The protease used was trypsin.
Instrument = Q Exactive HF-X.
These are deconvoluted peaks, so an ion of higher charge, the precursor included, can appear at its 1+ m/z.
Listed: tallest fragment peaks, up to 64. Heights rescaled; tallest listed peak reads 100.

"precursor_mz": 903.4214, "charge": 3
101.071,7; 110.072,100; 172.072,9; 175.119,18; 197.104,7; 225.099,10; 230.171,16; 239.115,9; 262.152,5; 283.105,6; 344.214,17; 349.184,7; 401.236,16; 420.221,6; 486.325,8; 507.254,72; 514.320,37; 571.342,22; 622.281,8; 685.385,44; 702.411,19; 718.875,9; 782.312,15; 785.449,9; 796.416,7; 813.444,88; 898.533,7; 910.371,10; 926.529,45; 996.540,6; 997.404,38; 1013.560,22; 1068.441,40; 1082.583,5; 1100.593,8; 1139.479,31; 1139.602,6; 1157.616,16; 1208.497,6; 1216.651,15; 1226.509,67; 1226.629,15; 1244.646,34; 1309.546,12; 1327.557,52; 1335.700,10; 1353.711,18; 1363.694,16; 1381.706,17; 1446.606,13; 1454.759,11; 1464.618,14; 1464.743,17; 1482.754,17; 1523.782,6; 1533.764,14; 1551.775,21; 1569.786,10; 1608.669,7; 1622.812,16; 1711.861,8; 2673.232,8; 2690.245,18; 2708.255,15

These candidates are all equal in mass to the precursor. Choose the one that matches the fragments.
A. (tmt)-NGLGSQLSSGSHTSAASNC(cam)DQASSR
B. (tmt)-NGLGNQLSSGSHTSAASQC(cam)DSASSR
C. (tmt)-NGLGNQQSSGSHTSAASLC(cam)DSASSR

B ((tmt)-NGLGNQLSSGSHTSAASQC(cam)DSASSR). Count the b and y ions that match: 8 for A, 30 for B and 13 for C.

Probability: 99%
Marked peaks: imm. H = 110.072, b_6 = 813.444, y_5 = 507.254, y_12 = 1226.509, y_13 = 1327.557, b_7 = 926.529, b_5 = 685.385, y_10 = 1068.441, y_9 = 997.404, b_3 = 514.320, b_11 = 1244.646, y_11 = 1139.479, b_4 = 571.342, b_8 = 1013.560, b_14-H2O = 1551.775, a_12 = 1353.711, y_1 = 175.119, b_12 = 1381.706, b_13-H2O = 1464.743, b_13 = 1482.754, b_1 = 344.214, b_10 = 1157.616, b_2 = 401.236, whole tag = 230.171, b_12-H2O = 1363.694, b_15-H2O = 1622.812, y_7 = 782.312, p = 2708.255, a_11 = 1216.651, b_11-H2O = 1226.629, y_14 = 1464.618, y_14-H2O = 1446.606, y_13-H2O = 1309.546, a_13 = 1454.759, y_8 = 910.371, b_14 = 1569.786, internal-SH = 225.099, internal-GN = 172.072, internal-HT = 239.115, a_6 = 785.449, y_6 = 622.281, a_3 = 486.325, b_9 = 1100.593, b_16 = 1711.861, internal-SH-CO = 197.104, imm. Q = 101.071, b_6-NH3 = 796.416, y_3 = 349.184, y_16 = 1608.669, a_7 = 898.533, y_4 = 420.221, b_10-H2O = 1139.602, y_12-H2O = 1208.497, b_8-NH3 = 996.540, y_2 = 262.152, b_9-H2O = 1082.583